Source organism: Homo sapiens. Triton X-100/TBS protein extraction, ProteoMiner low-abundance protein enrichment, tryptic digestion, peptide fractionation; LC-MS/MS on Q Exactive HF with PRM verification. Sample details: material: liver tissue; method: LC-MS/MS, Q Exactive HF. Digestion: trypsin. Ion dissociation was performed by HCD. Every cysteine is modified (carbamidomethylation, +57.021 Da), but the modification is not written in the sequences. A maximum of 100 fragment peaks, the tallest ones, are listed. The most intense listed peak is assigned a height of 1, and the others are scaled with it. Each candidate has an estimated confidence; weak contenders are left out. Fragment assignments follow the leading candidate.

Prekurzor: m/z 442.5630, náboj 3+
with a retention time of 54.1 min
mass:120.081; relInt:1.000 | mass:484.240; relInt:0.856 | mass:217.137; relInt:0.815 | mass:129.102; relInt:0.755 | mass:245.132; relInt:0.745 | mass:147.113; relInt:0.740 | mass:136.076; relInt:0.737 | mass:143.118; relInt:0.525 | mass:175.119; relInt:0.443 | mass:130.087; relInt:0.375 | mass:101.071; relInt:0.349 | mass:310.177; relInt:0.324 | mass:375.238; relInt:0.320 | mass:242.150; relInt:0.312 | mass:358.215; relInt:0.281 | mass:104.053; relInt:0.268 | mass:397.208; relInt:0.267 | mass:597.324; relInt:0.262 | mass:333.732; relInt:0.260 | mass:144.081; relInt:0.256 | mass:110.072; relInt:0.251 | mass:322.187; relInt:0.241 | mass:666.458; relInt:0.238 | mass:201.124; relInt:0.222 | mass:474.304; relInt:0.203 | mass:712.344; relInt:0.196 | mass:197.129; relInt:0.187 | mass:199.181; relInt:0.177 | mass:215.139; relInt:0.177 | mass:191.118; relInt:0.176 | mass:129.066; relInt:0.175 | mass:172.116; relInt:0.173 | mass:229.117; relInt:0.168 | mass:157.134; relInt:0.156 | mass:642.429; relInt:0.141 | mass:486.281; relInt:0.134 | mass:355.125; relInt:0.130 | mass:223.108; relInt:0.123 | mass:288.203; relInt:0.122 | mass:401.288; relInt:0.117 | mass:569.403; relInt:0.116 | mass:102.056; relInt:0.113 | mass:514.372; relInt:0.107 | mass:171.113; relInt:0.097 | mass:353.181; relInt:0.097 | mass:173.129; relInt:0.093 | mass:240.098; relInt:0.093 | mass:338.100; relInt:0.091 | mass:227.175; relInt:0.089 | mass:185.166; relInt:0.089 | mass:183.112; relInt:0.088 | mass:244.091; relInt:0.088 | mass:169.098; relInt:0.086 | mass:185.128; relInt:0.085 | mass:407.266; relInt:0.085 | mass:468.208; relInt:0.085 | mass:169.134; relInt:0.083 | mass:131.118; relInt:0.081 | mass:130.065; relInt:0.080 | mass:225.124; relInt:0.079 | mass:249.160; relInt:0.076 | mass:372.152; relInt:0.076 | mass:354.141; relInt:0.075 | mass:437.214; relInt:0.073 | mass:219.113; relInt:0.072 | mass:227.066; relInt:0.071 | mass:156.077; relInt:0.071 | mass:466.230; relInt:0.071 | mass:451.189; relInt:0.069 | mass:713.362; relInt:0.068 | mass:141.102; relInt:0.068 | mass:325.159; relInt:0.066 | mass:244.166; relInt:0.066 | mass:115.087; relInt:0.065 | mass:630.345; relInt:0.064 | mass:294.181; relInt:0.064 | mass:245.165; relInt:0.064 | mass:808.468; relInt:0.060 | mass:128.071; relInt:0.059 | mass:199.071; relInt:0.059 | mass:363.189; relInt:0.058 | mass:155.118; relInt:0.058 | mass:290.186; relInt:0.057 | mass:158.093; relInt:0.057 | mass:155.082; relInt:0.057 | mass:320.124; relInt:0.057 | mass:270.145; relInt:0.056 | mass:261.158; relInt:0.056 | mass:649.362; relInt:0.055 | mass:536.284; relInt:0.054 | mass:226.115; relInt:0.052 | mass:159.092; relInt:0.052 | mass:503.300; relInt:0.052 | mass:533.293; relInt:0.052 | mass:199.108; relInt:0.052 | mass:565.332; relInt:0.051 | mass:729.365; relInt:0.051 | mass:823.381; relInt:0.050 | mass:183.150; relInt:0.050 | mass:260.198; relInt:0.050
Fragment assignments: y1 at 147.11; y2 at 310.18; y3 at 397.21; y3++ at 199.11; y4 at 484.24; y5 at 597.32; b2 at 245.13; b3 at 358.22; b6 at 729.37; y1-H2O at 129.10; y1-NH3 at 130.09; y4-H2O at 466.23; y7-NH3 at 823.38; a2 at 217.14; internal QQD at 372.15; imm(Q) at 101.07; imm(M) at 104.05; imm(Y) at 136.08
Call: MLLQQDLSSYK (high, 99%)
Chemical formula: C58H96N14O19S | Error: -1.9 ppm | Matched intensity: 40% | Bonds covered: 7 of 10 | Neutral mass: 1324.667 Da